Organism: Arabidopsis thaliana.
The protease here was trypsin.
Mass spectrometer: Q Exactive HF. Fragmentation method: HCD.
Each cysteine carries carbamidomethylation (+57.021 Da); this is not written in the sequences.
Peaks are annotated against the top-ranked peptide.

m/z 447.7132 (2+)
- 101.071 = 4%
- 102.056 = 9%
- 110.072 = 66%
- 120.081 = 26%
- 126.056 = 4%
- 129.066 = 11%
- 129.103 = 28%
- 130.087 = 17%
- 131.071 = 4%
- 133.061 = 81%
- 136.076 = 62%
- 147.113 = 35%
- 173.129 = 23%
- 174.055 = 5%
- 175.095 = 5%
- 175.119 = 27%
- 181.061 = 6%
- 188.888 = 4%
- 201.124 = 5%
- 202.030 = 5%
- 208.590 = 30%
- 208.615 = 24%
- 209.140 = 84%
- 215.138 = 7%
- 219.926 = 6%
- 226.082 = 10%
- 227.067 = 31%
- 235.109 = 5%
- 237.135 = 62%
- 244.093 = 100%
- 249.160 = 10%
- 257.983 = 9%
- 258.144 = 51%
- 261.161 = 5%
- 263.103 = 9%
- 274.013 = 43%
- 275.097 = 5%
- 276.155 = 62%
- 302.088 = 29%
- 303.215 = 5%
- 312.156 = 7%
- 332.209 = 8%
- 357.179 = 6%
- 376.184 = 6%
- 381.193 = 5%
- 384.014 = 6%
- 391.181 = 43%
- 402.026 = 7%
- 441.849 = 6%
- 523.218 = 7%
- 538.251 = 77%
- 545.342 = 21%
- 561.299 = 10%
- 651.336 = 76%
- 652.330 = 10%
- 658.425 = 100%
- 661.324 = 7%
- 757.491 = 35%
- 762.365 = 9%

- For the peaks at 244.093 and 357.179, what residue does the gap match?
  Subtraction gives 113.086, which matches the residue mass of leucine or isoleucine (L/I) (113.084).

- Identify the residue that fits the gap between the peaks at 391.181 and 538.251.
  Gap: 147.070 | Match: phenylalanine (F) | Residue mass: 147.068

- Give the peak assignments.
  147.113 (y1 +K); 276.155 (y2 +E); 391.181 (y3 +D); 538.251 (y4 +F); 651.336 (y5 +L); 244.093 (b2 +DQ); 357.179 (b3 +L); 129.103 (y1-H2O); 130.087 (y1-NH3); 258.144 (y2-H2O); 762.365 (y6-NH3); 381.193 (y6-H2O++); 226.082 (b2-H2O); 227.067 (b2-NH3); 376.184 (LFD internal); 101.071 (Imm-Q); 102.056 (Imm-E); 120.081 (Imm-F)

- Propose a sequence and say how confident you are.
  {"DQLFDEK": 0.99}